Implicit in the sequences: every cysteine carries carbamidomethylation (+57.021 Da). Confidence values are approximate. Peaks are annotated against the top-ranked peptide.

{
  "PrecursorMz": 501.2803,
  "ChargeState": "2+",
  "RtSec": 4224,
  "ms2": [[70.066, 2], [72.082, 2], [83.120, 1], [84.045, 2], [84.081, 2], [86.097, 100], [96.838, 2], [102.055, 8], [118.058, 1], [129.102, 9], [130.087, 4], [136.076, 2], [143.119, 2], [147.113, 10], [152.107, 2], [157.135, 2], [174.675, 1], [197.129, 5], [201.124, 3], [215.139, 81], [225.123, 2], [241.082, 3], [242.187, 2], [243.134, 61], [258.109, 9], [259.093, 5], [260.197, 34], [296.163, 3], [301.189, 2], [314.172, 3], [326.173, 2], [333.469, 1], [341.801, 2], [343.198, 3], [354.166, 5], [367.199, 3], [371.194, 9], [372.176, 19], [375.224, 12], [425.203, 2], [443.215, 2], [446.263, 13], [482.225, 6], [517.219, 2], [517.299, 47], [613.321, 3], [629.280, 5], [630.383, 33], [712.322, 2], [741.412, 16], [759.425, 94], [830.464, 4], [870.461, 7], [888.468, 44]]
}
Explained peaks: {"147.11": "y1+", "260.20": "y2+", "375.22": "y3+", "446.26": "y4+", "517.30": "y5+", "630.38": "y6+", "759.43": "y7+", "888.47": "y8+", "243.13": "b2+", "372.18": "b3+", "129.10": "y1-H2O+", "130.09": "y1-NH3+", "242.19": "y2-H2O+", "741.41": "y7-H2O+", "870.46": "y8-H2O+", "225.12": "b2-H2O+", "354.17": "b3-H2O+", "215.14": "a2+", "241.08": "int. EE-H2O", "258.11": "int. AAD", "259.09": "int. EE", "296.16": "int. EIA-H2O", "314.17": "int. EIA", "371.19": "int. IAAD", "443.22": "int. EEIA", "84.05": "immonium E-H2O", "84.08": "immonium K-NH3", "86.10": "immonium L/I", "102.06": "immonium E"}
Suggested sequence: LEEIAADIK
Chance of being right: 0.99
Formula: C44H76N10O16 | Calculated mass: 1000.5441 Da | Mass error: +2.0 ppm | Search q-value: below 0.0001 | Residues the ladder does not order: none

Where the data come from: Taxon: Salmonella enterica subsp. enterica serovar Typhimurium str. 14028S. Peptides were produced with trypsin as the protease. MS/MS acquired on Q Exactive.